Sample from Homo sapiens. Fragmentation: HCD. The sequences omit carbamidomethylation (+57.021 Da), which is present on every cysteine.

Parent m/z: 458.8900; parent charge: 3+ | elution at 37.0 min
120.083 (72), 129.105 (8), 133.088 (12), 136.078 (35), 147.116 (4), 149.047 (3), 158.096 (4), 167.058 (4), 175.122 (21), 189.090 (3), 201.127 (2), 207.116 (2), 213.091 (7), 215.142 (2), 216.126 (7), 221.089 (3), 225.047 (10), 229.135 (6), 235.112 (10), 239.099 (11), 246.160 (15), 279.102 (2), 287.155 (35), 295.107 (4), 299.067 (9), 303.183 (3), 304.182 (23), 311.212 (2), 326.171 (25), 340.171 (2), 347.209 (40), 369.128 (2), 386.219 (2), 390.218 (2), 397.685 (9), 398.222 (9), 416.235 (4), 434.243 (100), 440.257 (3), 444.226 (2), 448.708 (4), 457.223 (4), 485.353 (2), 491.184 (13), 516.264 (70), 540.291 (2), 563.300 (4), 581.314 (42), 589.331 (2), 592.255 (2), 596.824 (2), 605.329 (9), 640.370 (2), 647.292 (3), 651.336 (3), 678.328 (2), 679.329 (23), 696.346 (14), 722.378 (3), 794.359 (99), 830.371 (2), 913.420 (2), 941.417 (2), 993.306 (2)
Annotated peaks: 175.122 [y1] | 246.160 [y2] | 347.209 [y3] | 434.243 [y4] | 581.314 [y5] | 696.346 [y6] | 304.182 [b2] | 516.264 [b4] | 679.329 [b5] | 340.171 [b5 2+] | 794.359 [b6] | 397.685 [b6 2+] | 158.096 [y1-NH3] | 229.135 [y2-NH3] | 416.235 [y4-H2O] | 563.300 [y5-H2O] | 678.328 [y6-H2O] | 287.155 [b2-NH3] | 651.336 [a5] | 189.090 [int(ST)] | 207.116 [int(FS-CO)] | 213.091 [int(PD)] | 235.112 [int(FS)] | 279.102 [int(DY)] | 491.184 [int(PDYD)] | 120.083 [Imm-F] | 136.078 [Imm-Y]
Proposed peptide: FRPDYDFSTAR
Est. probability: 99%
Close rivals: none close
Share of listed intensity explained: 79%; Cleavages seen: 8 of 10; Protein match: Repressor of RNA polymerase III transcription MAF1 homolog (MAF1, Q9H063); Location: 104-114; Protein's organism: Homo sapiens; Order not shown by the fragments: F1-R2, P3-D4